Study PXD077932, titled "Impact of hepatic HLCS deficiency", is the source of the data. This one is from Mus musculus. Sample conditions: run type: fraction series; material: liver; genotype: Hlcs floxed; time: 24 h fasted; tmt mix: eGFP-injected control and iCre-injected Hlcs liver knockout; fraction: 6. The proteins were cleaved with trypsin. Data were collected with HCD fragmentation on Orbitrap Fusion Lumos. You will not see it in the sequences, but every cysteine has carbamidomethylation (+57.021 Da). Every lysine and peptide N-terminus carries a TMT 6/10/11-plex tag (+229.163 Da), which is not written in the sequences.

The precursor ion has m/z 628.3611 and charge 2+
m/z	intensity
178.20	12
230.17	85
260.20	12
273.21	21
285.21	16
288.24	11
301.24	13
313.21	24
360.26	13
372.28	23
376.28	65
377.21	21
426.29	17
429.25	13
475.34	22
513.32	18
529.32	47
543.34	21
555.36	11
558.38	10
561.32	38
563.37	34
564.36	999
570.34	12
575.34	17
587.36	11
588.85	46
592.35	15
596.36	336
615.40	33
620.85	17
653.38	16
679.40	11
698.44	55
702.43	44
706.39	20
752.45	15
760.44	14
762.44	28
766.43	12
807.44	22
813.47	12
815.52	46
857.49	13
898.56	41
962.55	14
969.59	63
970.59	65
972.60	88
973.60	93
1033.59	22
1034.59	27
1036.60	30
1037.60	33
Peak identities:
376.28	y(1) +K
475.34	y(2) +V
679.40	y(4) +GM(ox)
766.43	y(5) +S
377.21	b(1) +M(ox)
558.38	y(3)-CH4SO
615.40	y(4)-CH4SO
702.43	y(5)-CH4SO
815.52	y(6)-CH4SO
426.29	b(2)-CH4SO
513.32	b(3)-CH4SO
570.34	b(4)-CH4SO
596.36	prec-CH4SO++
230.17	whole tag
Best hit: M(ox)LSGM(ox)VK
Posterior probability: 0.90
Theoretical neutral mass: 1254.7082 Da; Share of listed intensity explained: 26%; Bonds covered: 5 of 6; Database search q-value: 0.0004; Protein match: Lysine--tRNA ligase (Kars1, Q99MN1); Residues: 355-361; Neutral mass: 1254.708 Da; Stretches of unproven order: G4-M5